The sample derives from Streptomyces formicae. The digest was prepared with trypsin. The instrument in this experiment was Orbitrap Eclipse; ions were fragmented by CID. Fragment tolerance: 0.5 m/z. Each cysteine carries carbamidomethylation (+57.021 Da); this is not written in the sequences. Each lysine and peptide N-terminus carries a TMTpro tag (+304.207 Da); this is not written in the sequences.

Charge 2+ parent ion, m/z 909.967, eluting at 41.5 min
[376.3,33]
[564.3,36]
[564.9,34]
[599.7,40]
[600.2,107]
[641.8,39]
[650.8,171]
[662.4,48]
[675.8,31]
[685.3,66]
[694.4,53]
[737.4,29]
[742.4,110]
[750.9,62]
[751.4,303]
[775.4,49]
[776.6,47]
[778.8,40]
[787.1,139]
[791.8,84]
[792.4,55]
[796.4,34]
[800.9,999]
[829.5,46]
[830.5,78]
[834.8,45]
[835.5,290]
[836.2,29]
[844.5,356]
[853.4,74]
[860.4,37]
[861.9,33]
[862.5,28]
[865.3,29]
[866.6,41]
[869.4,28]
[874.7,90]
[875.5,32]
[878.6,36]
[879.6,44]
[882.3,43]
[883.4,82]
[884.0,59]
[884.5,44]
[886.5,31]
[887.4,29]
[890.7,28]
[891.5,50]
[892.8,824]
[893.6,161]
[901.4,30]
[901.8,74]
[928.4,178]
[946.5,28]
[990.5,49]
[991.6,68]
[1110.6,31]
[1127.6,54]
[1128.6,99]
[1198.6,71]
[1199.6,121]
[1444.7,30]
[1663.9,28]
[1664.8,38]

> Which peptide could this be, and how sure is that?
1) AATNLQSHATSNVSN (confidence 99%)

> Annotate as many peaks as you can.
b_1 376.3, b_9(2+) 600.2, b_10(2+) 650.8, b_4 662.4, b_12-NH3(2+) or b_12-H2O(2+) 742.4, b_5 775.4, b_13(2+) 800.9, y_8 829.5, b_6-NH3 886.5, b_7 990.5, b_8-NH3 1110.6, b_8 1127.6, b_9 1198.6

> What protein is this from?
Aminotransferase (KY5_4777c, A0A291QEE0), residues 280 to 294; the same sequence is also encoded elsewhere (other genes: 1).